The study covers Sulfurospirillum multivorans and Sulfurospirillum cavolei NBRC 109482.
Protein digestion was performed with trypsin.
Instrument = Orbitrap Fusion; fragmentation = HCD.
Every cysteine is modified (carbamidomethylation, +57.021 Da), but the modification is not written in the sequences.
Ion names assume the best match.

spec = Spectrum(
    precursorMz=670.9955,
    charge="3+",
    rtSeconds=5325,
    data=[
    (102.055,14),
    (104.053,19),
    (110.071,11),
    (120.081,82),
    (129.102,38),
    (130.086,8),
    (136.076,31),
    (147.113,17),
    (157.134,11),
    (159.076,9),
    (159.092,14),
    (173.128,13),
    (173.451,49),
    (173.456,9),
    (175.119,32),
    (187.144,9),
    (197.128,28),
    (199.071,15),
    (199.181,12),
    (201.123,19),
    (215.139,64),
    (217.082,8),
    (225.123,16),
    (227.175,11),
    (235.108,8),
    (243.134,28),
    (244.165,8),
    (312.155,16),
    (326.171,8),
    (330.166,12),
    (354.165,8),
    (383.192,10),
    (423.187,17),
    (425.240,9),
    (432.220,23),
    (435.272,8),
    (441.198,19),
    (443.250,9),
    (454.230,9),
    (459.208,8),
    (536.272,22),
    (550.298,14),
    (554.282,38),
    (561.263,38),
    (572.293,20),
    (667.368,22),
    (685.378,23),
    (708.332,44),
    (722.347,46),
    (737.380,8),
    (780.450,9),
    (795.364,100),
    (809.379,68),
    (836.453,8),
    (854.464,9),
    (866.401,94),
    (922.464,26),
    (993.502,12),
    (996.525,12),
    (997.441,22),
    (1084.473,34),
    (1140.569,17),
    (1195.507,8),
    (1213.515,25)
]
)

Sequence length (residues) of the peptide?
Its length is 17 residues.

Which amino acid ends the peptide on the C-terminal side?
Arginine (R)

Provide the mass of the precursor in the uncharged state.
By the relation M = (m/z − 1.00728) × 3, M is 2009.965 Da.

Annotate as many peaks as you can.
{"175.119": "y1 +R", "432.220": "y3 +QE", "561.263": "y4 +E", "708.332": "y5 +F", "795.364": "y6 +S", "866.401": "y7 +A", "997.441": "y8 +M", "1084.473": "y9 +S", "1213.515": "y10 +E", "243.134": "b2 +EI", "459.208": "b4 +ES", "572.293": "b5 +I", "685.378": "b6 +I", "1195.507": "y10-H2O", "225.123": "b2-H2O", "354.165": "b3-H2O", "441.198": "b4-H2O", "554.282": "b5-H2O", "667.368": "b6-H2O", "780.450": "b7-H2O", "996.525": "b9-H2O", "102.055": "a1", "215.139": "a2", "159.076": "AS internal", "173.128": "SI-CO internal", "199.071": "ES-H2O internal", "199.181": "II-CO internal", "201.123": "SI internal", "217.082": "ES internal", "227.175": "II internal", "235.108": "SF internal", "312.155": "IES-H2O internal", "330.166": "IES internal", "443.250": "IESI internal", "104.053": "imm M", "120.081": "imm F"}

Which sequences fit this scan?
EIESIIIESMASFEQER
Probability correct: 0.99
Next best: none close

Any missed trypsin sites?
There are none.